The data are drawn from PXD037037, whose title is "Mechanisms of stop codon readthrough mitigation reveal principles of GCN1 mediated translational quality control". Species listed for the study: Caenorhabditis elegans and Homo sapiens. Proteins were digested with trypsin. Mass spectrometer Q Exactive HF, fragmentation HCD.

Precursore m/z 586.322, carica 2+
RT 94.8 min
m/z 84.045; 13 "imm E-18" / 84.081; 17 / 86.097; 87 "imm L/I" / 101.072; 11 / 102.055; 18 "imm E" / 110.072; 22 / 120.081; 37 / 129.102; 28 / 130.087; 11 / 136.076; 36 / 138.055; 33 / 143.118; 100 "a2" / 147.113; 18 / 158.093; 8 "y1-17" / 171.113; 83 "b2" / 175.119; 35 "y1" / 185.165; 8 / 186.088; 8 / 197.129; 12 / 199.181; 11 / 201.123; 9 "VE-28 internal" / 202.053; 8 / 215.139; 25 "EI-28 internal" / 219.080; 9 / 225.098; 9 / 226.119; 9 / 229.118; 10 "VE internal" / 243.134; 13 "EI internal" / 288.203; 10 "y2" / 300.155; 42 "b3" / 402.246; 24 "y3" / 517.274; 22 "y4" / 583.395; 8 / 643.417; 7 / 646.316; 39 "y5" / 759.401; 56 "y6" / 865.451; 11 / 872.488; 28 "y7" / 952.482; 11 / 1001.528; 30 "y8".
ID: AVEILEDNLR (very high)
PTMs: none
Calculated monoisotopic mass: 1170.6245 Da
Matched intensity: 67%
Bonds covered: 8 of 9
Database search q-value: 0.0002
Organism: Caenorhabditis elegans
Order not shown by the fragments: A1-V2